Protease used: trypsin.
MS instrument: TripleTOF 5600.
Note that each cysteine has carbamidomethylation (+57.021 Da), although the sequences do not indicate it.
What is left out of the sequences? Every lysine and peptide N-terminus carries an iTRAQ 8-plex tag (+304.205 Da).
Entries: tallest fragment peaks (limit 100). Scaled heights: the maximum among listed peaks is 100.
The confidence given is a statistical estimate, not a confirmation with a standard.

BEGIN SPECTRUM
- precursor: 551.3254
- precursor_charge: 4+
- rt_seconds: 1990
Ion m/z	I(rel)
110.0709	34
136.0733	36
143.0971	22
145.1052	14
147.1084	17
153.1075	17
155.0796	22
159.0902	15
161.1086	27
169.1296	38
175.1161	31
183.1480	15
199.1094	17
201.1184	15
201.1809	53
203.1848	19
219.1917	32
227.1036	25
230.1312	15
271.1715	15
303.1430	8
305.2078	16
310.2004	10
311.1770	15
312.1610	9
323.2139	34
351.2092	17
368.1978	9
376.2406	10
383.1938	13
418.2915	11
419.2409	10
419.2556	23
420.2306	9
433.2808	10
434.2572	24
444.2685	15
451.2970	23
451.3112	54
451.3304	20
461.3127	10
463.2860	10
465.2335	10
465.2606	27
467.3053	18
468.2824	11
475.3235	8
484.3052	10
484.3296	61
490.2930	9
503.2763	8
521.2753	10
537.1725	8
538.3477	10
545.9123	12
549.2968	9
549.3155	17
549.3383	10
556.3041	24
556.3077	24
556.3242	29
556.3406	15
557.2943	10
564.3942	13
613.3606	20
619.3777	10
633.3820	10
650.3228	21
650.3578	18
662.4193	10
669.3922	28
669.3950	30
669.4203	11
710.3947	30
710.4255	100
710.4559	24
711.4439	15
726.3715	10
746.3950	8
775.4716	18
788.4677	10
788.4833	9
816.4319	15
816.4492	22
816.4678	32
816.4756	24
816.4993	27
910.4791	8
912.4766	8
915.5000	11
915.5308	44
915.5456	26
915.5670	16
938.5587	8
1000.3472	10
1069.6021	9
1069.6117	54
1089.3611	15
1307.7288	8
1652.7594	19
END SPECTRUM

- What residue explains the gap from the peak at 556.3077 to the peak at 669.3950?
  Taking the difference yields 113.0873, in agreement with leucine or isoleucine (L/I), residue mass 113.0841.

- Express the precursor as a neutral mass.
  Subtract 1.00728 from the m/z and multiply the result by 4: 2201.272 Da.

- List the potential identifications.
  1. NHLFVPGPVNIPEPVIR | 0.99

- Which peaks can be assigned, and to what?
  110.0709: H immonium
175.1161: y1
271.1715: y2-NH3
419.2556: b1
467.3053: y4-NH3
484.3296: y4
556.3077: b2
613.3606: y5
669.3950: b3
710.4255: y6
788.4677: a4
816.4678: b4
915.5308: b5
1069.6117: b7

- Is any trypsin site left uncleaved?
  It has none.

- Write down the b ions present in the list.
  b1, b2, b3, b4, b5 and b7.